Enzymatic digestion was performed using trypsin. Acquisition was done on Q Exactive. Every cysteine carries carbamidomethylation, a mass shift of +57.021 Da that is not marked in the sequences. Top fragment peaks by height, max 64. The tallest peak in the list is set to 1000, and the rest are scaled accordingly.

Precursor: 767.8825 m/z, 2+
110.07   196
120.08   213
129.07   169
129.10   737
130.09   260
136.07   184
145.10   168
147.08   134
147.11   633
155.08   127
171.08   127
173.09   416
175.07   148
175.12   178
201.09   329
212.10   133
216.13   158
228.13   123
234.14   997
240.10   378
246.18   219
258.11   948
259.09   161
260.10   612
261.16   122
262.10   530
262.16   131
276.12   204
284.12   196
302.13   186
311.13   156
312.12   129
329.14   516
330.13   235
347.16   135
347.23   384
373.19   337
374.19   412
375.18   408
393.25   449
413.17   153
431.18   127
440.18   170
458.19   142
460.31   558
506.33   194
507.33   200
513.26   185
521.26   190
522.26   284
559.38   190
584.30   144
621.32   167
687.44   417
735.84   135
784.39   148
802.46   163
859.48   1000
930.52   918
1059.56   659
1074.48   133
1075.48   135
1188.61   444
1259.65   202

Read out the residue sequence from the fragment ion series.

With a charge of 2+, the precursor at m/z 767.8825 amounts to 1533.750 Da as a neutral molecule.

y ladder, starting at 19.018 for water plus a proton, read from the C-terminus:
y1 147.11: +128.09 = K
y2 234.14: +87.03 = S
y3 347.23: +113.09 = L/I
y4 460.31: +113.08 = L/I
y5 559.38: +99.07 = V
y 687.44: +128.06 = maybe Q, or A + G; order not shown
y 802.46: +115.02 = D
y 859.48: +57.02 = G
y 930.52: +71.04 = A
y 1059.56: +129.04 = E
y 1188.61: +129.05 = E
y 1259.65: +71.04 = A
From the end of the y ladder to the whole peptide (MH+): 275.11 = maybe F + Q, or M(+15.99) + Q; order not shown

b series read N-terminus first; origin at a proton (1.007):
b2 175.07: +174.06 = perhaps S + S
b3 276.12: +101.05 = T
b4 347.16: +71.04 = A

The steps fix [174.06 Da]TAEEAGD[128.06 Da]VLLSK, where a mass stands for residues that they leave open. L is written for L/I.

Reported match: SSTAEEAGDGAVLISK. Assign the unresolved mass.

174.06 = SS (calculated 174.064)
128.06 = GA (calculated 128.059)
Whole peptide: calculated 1533.752 Da, measured 1533.750.

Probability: 0.99
Assignments:
  147.11 y1
  234.14 y2
  347.23 y3
  460.31 y4
  559.38 y5
  687.44 y7
  802.46 y8
  859.48 y9
  930.52 y10
  1059.56 y11
  1188.61 y12
  1259.65 y13
  175.07 b2
  276.12 b3
  347.16 b4
  129.10 y1-H2O
  130.09 y1-NH3
  216.13 y2-H2O
  621.32 y13-H2O++
  258.11 b3-H2O
  329.14 b4-H2O
  458.19 b5-H2O
  147.08 a2
  129.07 internal AG
  145.10 internal TA-CO
  155.08 internal TA-H2O
  173.09 internal TA
  201.09 internal AE
  228.13 internal GAV
  259.09 internal EE
  284.12 internal TAE-H2O
  302.13 internal TAE
  312.12 internal AEE-H2O
  330.13 internal AEE
  431.18 internal TAEE